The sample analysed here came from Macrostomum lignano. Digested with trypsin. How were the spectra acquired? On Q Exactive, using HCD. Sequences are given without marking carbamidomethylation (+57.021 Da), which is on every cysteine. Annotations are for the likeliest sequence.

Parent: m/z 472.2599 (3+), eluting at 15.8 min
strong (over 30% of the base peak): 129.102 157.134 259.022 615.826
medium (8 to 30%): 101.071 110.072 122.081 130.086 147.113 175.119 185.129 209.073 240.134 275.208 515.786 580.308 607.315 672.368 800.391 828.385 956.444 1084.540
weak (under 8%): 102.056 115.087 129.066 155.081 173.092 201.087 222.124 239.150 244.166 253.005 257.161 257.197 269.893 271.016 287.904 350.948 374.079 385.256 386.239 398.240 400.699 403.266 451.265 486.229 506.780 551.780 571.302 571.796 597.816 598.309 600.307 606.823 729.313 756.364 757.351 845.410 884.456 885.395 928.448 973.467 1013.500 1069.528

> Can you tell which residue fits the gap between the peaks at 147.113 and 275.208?
Taking the difference yields 128.095, in agreement with lysine (K), residue mass 128.095.

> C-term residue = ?
Lysine, symbol K.

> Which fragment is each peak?
147.113 y1 +K, 275.208 y2 +K, 403.266 y3 +Q, 451.265 y7^2+, 515.786 y8^2+ +E, 580.308 y9^2+ +E, 615.826 y10^2+ +A, 672.368 y11^2+ +L, 185.129 b2 +AL, 129.102 y1-H2O, 130.086 y1-NH3, 257.197 y2-H2O, 385.256 y3-H2O, 386.239 y3-NH3, 506.780 y8-H2O^2+, 571.302 y9-H2O^2+, 571.796 y9-NH3^2+, 606.823 y10-H2O^2+, 607.315 y10-NH3^2+, 157.134 a2, 173.092 internal-AE-CO, 201.087 internal-AE, 257.161 internal-QK, 486.229 internal-AEER, 101.071 immonium Q, 102.056 immonium E

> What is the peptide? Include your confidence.
ALAEERENVQKK
Conf.: 99%
Runners-up: nothing close

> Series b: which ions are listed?
b2.